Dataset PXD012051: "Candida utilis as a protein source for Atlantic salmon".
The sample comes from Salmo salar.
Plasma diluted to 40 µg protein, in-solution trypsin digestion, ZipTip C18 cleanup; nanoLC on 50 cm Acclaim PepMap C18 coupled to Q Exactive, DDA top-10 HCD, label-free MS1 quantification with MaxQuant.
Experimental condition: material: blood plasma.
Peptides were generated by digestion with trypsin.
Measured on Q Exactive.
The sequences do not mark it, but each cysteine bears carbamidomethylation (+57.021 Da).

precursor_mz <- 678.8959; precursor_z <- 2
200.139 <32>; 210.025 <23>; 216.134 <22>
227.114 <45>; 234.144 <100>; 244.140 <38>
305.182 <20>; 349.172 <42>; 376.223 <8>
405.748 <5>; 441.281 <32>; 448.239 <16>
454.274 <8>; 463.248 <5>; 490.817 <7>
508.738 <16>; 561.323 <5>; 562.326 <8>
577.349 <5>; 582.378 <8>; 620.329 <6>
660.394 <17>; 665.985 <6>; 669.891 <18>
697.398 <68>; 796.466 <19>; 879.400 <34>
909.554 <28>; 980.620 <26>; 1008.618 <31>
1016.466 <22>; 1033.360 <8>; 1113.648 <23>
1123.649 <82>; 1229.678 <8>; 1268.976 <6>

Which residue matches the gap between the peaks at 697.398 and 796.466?
The interval measures 99.068 and matches valine (V), residue mass 99.068.

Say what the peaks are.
[(234.144, "y2 +SK"), (349.172, "y3 +D"), (448.239, "y4 +V"), (561.323, "y5 +L"), (660.394, "y6 +V"), (1113.648, "y10"), (244.140, "b2 +SR"), (454.274, "b4 +PL"), (697.398, "b6 +KD"), (796.466, "b7 +V"), (909.554, "b8 +L"), (1008.618, "b9 +V"), (1123.649, "b10 +D"), (562.326, "b10^2"), (216.134, "y2-18"), (227.114, "b2-17"), (980.620, "a9"), (669.891, "p-18^2")]

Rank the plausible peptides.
{"SRPLKDVLVDSK": "99%"}